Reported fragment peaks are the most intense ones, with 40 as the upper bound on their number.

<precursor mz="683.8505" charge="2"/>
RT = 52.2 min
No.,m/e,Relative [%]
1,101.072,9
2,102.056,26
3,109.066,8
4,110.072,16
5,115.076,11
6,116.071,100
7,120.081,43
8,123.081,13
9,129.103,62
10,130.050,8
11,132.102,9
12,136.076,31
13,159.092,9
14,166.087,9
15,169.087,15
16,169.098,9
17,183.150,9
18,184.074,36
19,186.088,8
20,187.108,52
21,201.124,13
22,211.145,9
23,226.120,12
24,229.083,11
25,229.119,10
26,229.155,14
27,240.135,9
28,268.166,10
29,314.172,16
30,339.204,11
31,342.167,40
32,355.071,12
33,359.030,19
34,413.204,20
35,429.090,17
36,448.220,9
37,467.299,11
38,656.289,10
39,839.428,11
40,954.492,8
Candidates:
1) [+42.0106]-ADLANEEKPAVAP: confident, 99%
Elemental formula: C59H95N15O22
Precursor mass error: +6.5 ppm
Matched intensity: 42%
Bond coverage: 6 of 12
From protein: Ran-binding protein 3 (Ranbp3, Q9CT10)
Residues: 2-14
Taxon: Mus musculus
Order not fixed by the main ion series: A1-D2, N5-E6, E7-V11
Fragment ions: 116.071 y1; 187.108 y2; 954.492 y9; 229.083 b2; 342.167 b3; 413.204 b4; 656.289 b6; 169.098 y2-H2O; 268.166 y3-H2O; 339.204 y4-H2O; 314.172 a3; 102.056 imm. E

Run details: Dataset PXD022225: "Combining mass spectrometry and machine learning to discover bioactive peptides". The origin of the sample is Mus musculus. Experimental condition: material: brain; strain: C57BL/KS; genotype: Lepr db/+; health: lean control; time: age 15 weeks. These peptides were analyzed without prior protease digestion. The experiment used HCD for fragmentation.